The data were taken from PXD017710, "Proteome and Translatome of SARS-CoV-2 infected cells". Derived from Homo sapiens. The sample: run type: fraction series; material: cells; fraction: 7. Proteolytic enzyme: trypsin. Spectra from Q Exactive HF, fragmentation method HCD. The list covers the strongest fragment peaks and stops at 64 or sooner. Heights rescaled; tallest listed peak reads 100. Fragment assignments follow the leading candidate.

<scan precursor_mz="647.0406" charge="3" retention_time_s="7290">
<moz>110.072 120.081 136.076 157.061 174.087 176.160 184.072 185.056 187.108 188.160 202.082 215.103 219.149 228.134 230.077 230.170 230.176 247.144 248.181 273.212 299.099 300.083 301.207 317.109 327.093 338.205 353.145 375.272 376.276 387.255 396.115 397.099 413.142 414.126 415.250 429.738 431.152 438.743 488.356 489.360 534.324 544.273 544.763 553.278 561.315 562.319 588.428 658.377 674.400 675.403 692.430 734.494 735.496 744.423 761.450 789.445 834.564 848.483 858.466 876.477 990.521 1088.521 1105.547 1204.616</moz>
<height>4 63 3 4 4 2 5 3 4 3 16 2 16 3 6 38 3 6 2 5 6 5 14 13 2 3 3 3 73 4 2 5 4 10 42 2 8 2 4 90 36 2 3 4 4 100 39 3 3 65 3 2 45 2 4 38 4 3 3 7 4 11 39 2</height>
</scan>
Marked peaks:
562.32	b3
489.36	y2
376.28	y1
675.40	b4
120.08	Imm-F
735.50	y4
415.25	b2
1105.55	b8
588.43	y3
230.17	intact tag
789.45	b5
534.32	a3
202.08	int NS
219.15	int VF-CO
301.21	b1
317.11	int SND
1088.52	b8-NH3
431.15	int NSND
876.48	b6
247.14	int VF
230.08	int ND
299.10	int SND-H2O
184.07	int NS-H2O
273.21	a1
990.52	b7
187.11	int DV-CO
761.45	a5
174.09	int NS-CO
387.26	a2
834.56	y5
858.47	b6-H2O
848.48	a6
228.13	int LN
658.38	b4-NH3
215.10	int DV
1204.62	b9
Candidate: (tmt)-ANFLNSNDVFVLK(tmt) (prob. 99%)
Monoisotopic mass: 1938.0980 Da
Cleavages seen: 12 of 12
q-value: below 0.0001
From protein: Villin-1 (VIL1, P09327)
Location: 537-549
Measured neutral mass: 1938.100 Da
Stretches of unproven order: none